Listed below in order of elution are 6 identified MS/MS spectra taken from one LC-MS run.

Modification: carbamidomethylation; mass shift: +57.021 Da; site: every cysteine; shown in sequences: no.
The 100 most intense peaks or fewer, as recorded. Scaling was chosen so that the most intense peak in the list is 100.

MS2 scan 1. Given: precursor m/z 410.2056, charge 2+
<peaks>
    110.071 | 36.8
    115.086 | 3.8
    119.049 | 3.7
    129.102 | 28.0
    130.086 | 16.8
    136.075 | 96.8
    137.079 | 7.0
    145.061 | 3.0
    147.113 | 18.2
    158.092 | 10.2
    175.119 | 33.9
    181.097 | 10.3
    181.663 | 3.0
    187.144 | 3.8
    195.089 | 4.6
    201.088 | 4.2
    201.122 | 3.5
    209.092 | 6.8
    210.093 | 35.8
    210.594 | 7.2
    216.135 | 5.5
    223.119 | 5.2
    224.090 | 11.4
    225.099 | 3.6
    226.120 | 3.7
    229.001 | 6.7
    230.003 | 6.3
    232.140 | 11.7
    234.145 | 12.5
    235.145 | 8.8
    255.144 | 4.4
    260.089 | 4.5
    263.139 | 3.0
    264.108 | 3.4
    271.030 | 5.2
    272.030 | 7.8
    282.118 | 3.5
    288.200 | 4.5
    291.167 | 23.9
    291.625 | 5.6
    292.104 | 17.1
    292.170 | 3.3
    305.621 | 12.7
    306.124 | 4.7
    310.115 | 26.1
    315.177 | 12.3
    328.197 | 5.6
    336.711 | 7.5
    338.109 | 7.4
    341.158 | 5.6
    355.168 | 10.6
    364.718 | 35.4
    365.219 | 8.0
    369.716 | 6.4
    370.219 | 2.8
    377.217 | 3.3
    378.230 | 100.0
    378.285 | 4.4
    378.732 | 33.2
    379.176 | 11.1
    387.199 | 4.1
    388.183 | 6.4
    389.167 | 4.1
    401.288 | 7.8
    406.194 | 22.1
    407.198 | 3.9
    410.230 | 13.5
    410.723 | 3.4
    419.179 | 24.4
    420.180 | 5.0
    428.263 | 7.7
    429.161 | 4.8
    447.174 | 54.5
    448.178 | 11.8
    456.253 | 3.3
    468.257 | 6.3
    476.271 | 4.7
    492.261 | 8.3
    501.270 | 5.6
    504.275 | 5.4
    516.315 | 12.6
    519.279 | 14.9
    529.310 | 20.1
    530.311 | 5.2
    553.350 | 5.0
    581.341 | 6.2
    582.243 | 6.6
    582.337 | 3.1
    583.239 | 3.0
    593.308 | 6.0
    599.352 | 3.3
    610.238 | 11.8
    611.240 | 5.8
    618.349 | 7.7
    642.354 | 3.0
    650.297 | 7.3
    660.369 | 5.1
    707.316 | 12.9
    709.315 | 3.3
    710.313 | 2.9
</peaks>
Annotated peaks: {"175.119": "y(1) +R", "232.140": "y(2) +G", "379.176": "y(3) +M(ox)", "492.261": "y(4) +L", "593.308": "y(5) +T", "158.092": "y(1)-NH3", "315.177": "y(3)-CH4SO", "428.263": "y(4)-CH4SO", "529.310": "y(5)-CH4SO", "209.092": "b(2)-H2O", "530.311": "y(5)-CH4SO iso1"}
Suggested sequence: EPTLM(ox)GR 0.90
Chemical formula: C33H58N10O12S
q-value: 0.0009
Species: Mycobacterium tuberculosis
Measured neutral mass: 818.397 Da

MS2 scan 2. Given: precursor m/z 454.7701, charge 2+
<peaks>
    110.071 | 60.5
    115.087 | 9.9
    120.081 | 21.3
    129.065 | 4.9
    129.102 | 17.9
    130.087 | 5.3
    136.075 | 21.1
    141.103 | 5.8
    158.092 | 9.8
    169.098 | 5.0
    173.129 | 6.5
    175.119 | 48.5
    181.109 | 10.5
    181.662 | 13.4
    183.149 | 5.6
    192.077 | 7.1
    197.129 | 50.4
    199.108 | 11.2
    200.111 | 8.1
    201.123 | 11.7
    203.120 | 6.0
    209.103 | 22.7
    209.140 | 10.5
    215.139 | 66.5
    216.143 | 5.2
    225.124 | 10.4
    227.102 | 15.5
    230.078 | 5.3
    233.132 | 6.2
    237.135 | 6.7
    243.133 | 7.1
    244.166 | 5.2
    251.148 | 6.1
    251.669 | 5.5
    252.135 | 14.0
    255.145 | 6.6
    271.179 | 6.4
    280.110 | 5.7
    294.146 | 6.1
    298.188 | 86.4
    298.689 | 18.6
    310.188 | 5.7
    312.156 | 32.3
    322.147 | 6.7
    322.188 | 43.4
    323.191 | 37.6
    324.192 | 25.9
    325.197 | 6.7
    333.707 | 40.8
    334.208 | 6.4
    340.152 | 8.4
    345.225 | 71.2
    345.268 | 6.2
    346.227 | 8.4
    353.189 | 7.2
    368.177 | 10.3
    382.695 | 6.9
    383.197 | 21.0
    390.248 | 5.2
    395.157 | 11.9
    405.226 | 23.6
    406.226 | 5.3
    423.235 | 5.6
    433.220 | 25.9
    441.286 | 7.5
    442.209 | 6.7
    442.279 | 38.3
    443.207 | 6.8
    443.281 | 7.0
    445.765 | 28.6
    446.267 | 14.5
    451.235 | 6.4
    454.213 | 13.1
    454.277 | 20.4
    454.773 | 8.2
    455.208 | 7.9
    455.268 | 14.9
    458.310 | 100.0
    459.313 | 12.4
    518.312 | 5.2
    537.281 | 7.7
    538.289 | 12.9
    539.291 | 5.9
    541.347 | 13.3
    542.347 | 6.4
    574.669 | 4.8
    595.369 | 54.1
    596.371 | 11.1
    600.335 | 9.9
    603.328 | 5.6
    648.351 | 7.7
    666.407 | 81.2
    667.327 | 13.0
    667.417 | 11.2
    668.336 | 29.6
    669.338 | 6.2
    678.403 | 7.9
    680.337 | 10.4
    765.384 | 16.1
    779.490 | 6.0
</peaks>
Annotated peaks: {"175.119": "y(1) +R", "345.225": "y(3) +GI", "458.310": "y(4) +L", "595.369": "y(5) +H", "298.188": "y(5)++", "666.407": "y(6) +A", "333.707": "y(6)++", "779.490": "y(7) +L", "390.248": "y(7)++", "243.133": "b(2) +EL", "451.235": "b(4) +AH", "158.092": "y(1)-NH3", "271.179": "y(2)-NH3", "441.286": "y(4)-NH3", "225.124": "b(2)-H2O", "433.220": "b(4)-H2O", "603.328": "b(6)-H2O", "215.139": "a(2)", "423.235": "a(4)", "445.765": "parent-H2O++", "454.773": "parent++", "181.109": "int. AH-CO", "209.103": "int. AH", "322.188": "int. LAH", "110.071": "immonium H", "216.143": "a(2) iso1", "298.689": "y(5)++ iso1", "334.208": "y(6)++ iso1", "346.227": "y(3) iso1", "446.267": "parent-H2O++ iso1", "459.313": "y(4) iso1", "596.371": "y(5) iso1"}
Suggested sequence: ELAHLGIR 0.99
Chemical formula: C40H69N13O11
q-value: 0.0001
Species: Mycobacterium tuberculosis
Measured neutral mass: 907.526 Da

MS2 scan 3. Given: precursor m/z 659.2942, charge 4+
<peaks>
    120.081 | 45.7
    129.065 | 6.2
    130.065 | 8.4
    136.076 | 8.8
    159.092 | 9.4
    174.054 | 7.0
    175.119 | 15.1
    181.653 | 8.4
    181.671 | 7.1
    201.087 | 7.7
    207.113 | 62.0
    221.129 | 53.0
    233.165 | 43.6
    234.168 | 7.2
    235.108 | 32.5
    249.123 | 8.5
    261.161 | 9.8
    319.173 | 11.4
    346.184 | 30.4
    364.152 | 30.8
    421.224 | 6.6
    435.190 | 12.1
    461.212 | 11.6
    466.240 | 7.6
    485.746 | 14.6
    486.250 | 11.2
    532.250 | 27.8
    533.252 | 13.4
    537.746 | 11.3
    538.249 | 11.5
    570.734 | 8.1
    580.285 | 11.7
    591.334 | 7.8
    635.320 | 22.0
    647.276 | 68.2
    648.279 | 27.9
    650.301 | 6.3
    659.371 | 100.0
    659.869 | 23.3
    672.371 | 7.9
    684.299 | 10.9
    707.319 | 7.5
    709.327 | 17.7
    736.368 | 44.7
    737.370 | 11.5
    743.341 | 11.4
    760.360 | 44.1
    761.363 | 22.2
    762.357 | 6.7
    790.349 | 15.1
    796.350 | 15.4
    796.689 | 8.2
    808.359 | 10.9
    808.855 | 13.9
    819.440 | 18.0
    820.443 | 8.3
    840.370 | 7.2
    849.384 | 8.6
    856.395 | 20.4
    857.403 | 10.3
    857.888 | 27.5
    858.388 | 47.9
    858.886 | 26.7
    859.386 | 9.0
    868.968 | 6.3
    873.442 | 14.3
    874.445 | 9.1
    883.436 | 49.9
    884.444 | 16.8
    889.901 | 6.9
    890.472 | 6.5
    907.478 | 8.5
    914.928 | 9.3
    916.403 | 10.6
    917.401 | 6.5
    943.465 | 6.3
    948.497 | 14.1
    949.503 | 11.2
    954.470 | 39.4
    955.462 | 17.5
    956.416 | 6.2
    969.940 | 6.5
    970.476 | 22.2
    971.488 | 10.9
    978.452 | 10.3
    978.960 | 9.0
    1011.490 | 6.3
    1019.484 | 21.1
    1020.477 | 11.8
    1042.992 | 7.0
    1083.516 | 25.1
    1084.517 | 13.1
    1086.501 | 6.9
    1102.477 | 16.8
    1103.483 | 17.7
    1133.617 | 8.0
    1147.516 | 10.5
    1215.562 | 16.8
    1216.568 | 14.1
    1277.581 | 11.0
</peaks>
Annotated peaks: {"175.119": "y(1) +R", "319.173": "y(3) +GS", "466.240": "y(4) +F", "580.285": "y(5) +N", "709.327": "y(6) +E", "856.395": "y(7) +F", "1147.516": "y(9) +QY", "978.452": "y(16)++", "1042.992": "y(17)++ +E", "249.123": "b(2) +TF", "364.152": "b(3) +D", "808.359": "b(14)++", "969.940": "y(16)-NH3++", "221.129": "a(2)", "120.081": "immonium F", "136.076": "immonium Y", "808.855": "b(14)++ iso1", "857.403": "y(7) iso1", "978.960": "y(16)++ iso1"}
Suggested sequence: TFDDAEAEDRHTVQYFENFGSR 0.99
Chemical formula: C114H160N32O41
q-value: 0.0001
Species: Mycobacterium tuberculosis
Measured neutral mass: 2633.148 Da
Another precursor seems to contribute: FITEAHGCWLIDADGNR, charge 3, m/z 658.98; its peaks: b(2) 261.161, y(3) 346.184, y(4) 461.212, y(5) 532.250, y(6) 647.276, y(7) 760.360, y(8) 873.442, b(8) 916.403, b(9) 1102.477, b(10) 1215.562

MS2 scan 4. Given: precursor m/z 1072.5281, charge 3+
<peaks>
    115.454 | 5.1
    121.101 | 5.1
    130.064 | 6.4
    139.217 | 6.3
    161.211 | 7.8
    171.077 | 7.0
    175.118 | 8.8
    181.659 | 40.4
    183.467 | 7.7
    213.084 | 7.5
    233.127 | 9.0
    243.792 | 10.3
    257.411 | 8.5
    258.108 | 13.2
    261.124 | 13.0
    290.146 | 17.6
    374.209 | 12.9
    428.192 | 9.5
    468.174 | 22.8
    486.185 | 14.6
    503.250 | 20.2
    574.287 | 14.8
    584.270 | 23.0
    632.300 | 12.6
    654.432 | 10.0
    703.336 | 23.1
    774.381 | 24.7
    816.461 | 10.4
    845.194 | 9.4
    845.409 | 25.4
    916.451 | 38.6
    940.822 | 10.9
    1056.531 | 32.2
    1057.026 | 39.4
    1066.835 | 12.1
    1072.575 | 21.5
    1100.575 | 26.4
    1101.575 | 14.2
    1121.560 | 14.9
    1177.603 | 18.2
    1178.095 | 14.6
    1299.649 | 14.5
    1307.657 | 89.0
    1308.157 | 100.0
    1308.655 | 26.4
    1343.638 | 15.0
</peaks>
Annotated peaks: {"175.118": "y(1) +R", "290.146": "y(2) +D", "632.300": "y(6)", "703.336": "y(7) +A", "774.381": "y(8) +A", "845.409": "y(9) +A", "916.451": "y(10) +A", "1100.575": "y(12) +AL", "1343.638": "y(14) +QD", "1056.531": "y(21)++", "1177.603": "y(23)++ +LE", "1307.657": "y(25)++ +PY", "258.108": "b(2) +QE", "486.185": "b(5)-NH3", "584.270": "b(6)-H2O", "1066.835": "parent-NH3+++", "233.127": "int. PY-CO", "261.124": "int. PY", "374.209": "int. PYL", "503.250": "int. PYLE", "1057.026": "y(21)++ iso1", "1101.575": "y(12) iso1", "1178.095": "y(23)++ iso1", "1308.157": "y(25)++ iso1", "1308.655": "y(25)++ iso2"}
Suggested sequence: QESTGVPYLEPLSDKDIQDALAAAAAVGDDR 0.90
Chemical formula: C137H219N37O52
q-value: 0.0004
Species: Mycobacterium tuberculosis
Measured neutral mass: 3214.562 Da

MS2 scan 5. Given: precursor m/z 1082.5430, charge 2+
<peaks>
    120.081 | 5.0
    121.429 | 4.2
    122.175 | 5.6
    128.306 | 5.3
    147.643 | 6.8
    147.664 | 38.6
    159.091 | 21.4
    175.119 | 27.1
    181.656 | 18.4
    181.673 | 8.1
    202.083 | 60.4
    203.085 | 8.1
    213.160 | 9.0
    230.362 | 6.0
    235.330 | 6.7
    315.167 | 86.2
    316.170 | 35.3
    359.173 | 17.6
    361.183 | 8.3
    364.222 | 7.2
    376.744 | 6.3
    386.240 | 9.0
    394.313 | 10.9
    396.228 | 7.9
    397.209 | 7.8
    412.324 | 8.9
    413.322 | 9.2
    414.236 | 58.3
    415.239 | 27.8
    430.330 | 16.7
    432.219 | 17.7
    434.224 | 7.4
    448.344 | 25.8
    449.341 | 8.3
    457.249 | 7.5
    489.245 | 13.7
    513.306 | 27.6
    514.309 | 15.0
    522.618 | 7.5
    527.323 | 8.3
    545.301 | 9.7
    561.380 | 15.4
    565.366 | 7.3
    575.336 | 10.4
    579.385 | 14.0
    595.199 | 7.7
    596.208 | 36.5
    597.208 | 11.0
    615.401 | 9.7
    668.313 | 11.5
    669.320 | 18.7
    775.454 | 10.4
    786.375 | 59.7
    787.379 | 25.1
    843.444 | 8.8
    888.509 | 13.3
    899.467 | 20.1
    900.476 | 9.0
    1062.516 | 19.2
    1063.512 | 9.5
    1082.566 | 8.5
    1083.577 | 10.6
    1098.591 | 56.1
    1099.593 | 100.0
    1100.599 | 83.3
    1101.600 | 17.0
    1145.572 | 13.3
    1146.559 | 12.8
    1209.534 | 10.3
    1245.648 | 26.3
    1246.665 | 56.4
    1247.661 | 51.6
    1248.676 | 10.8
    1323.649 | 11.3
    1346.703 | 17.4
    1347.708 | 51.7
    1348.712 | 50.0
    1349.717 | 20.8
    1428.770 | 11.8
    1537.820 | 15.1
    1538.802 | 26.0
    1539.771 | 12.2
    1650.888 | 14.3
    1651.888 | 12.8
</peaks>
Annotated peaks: {"175.119": "y(1) +R", "489.245": "y(4) +AQD", "786.375": "y(7) +PAE", "899.467": "y(8) +L", "1062.516": "y(9) +Y", "1209.534": "y(10) +M(ox)", "359.173": "b(3) +TAW", "159.091": "immonium W", "787.379": "y(7) iso1", "900.476": "y(8) iso1", "1063.512": "y(9) iso1"}
Suggested sequence: TAWLAEGLLM(ox)YLPAEAQDR 0.90
Chemical formula: C97H150N24O30S
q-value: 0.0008
Species: Mycobacterium tuberculosis
Measured neutral mass: 2163.071 Da

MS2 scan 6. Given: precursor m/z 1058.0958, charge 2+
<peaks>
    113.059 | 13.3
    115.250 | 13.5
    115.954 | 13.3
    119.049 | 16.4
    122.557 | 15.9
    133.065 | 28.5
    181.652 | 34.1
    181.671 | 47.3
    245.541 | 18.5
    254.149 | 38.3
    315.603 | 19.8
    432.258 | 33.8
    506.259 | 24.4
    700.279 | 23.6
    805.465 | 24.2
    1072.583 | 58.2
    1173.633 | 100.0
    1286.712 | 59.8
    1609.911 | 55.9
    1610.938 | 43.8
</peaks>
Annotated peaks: {"432.258": "y(4)", "1072.583": "y(10)", "1173.633": "y(11) +T", "1286.712": "y(12) +L", "1609.911": "y(15) +PLL", "805.465": "y(15)++", "506.259": "b(5)", "254.149": "b(3)-H2O"}
Suggested sequence: VTAYAPLLLTAQNVIDASVR 0.90
Chemical formula: C95H159N25O29
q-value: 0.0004
Species: Mycobacterium tuberculosis
Measured neutral mass: 2114.177 Da

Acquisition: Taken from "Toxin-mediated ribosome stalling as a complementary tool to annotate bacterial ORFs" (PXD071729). Derived from Mycobacterium tuberculosis H37Rv. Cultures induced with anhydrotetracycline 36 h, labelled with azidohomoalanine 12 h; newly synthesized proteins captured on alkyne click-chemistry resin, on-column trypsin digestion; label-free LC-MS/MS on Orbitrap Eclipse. The protein sample was treated with trypsin for digestion. Source instrument: Orbitrap Eclipse.